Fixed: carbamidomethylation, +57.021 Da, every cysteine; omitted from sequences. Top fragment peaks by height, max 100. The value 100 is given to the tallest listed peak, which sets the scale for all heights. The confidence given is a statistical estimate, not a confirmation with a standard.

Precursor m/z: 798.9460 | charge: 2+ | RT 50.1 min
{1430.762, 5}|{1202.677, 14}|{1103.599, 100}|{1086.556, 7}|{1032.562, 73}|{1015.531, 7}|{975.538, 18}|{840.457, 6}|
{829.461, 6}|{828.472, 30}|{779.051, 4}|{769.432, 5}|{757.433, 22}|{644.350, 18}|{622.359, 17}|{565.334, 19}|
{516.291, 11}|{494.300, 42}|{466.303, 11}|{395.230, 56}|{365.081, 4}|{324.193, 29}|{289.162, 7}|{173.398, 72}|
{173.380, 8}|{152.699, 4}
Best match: [Acetyl]-MGILSGLGGFKVTFK
Match confidence: low, 60%
Could also be: none
Fragment ions: y3 = 395.230 | y4 = 494.300 | b11 = 1103.599 | b12 = 1202.677 | b11-NH3 = 1086.556

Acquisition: Organism(s): Ferrimicrobium acidiphilum DSM 19497. Sample details: run type: fraction series; strain: DSM 19497; material: cells; fraction: basic reverse phase fraction 06. The protease here was trypsin. Spectra from Orbitrap Fusion, fragmentation method HCD.